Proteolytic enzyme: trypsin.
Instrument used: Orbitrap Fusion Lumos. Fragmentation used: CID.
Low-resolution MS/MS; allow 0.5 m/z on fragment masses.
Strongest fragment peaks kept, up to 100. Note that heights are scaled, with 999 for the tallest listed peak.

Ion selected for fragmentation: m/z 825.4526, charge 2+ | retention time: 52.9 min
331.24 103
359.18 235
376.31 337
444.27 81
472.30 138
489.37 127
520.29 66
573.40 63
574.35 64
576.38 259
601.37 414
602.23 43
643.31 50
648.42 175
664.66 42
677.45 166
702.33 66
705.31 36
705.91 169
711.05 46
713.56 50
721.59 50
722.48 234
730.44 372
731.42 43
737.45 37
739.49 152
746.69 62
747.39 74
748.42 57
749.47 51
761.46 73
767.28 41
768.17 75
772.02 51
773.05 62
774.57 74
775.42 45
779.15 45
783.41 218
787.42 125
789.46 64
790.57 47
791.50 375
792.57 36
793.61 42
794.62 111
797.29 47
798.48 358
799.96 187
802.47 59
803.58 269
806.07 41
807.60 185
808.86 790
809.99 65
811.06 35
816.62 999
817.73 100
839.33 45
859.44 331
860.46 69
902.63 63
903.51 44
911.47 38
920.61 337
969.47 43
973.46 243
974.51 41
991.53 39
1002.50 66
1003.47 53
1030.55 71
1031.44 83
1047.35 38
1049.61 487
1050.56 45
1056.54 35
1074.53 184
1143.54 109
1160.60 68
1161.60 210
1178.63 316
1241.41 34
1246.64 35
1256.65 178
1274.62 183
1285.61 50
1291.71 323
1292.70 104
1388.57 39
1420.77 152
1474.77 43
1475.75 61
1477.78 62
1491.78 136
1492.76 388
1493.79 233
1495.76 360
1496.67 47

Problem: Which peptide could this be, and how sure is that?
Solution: [TMT6plex]-ELEEENTSLK[TMT6plex] (confidence 99%)

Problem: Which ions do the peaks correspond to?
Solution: a1 (331.24) | b1 (359.18) | y1 (376.31) | a2 (444.27) | b2 (472.30) | y2 (489.37) | a3 (573.40) | y3 (576.38) | b3 (601.37) | b3 13C (602.23) | y4 (677.45) | a4 (702.33) | b4 (730.44) | b4 13C (731.42) | y5-NH3 (774.57) | y5-NH3 13C (775.42) | y5 (791.50) | y5 13C (792.57) | p-H2O 2+ (816.62) | b5 (859.44) | b5 13C (860.46) | y6 (920.61) | b6 (973.46) | b6 13C (974.51) | y7 (1049.61) | y7 13C (1050.56) | b7-H2O (1056.54) | b7 (1074.53) | b8-H2O (1143.54) | y8-H2O (1160.60) | b8 (1161.60) | y8 (1178.63) | a9 (1246.64) | b9-H2O (1256.65) | b9 (1274.62) | y9 (1291.71) | y9 13C (1292.70)

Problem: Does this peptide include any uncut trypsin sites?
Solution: No, none.

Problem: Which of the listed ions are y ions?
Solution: y1, y2, y3, y4, y5, y6, y7, y8 and y9.